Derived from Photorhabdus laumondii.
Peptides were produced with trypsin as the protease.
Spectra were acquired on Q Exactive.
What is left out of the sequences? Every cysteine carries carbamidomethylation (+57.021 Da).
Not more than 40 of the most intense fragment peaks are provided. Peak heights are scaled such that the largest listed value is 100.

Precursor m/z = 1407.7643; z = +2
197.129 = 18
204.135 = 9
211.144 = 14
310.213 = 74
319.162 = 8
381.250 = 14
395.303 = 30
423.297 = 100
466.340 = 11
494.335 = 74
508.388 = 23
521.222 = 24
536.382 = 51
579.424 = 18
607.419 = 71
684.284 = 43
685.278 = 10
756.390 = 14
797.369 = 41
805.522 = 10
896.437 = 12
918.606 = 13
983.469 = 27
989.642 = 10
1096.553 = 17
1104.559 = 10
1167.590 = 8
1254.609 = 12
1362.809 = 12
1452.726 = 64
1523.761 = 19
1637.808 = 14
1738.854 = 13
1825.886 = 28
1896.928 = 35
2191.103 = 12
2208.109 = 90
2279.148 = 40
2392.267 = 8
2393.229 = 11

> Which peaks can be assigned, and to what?
int PV (197.13) | y(2) (204.14) | b(2) (211.14) | b(3) (310.21) | y(3) (319.16) | a(4) (395.30) | b(4) (423.30) | int PVLIA (494.34) | a(5) (508.39) | y(5) (521.22) | b(5) (536.38) | a(6) (579.42) | b(6) (607.42) | y(6) (684.28) | y(6) isotope (685.28) | y(7) (797.37) | b(8) (805.52) | y(8) (896.44) | b(9) (918.61) | y(9) (983.47) | b(10) (989.64) | y(10) (1096.55) | y(22)++ (1104.56) | y(11) (1167.59) | b(14) (1362.81) | y(14) (1452.73) | y(15) (1523.76) | y(16) (1637.81) | y(17) (1738.85) | y(18) (1825.89) | y(19) (1896.93) | y(22) (2208.11) | y(23) (2279.15)

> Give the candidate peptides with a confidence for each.
LPVLIAPTIASTNAPTSALSVIYSDDGK [99%]

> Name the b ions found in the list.
b2, b3, b4, b5, b6, b8, b9, b10 and b14.

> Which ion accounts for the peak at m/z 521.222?
You are looking at y(5) at m/z 521.222, which corresponds to the last 5 residues (SDDGK), charge 1+.

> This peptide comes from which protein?
Glycerol dehydrogenase (GPY51_23010, A0A6L9JRX2), residues 109 to 136.

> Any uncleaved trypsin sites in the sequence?
It has none.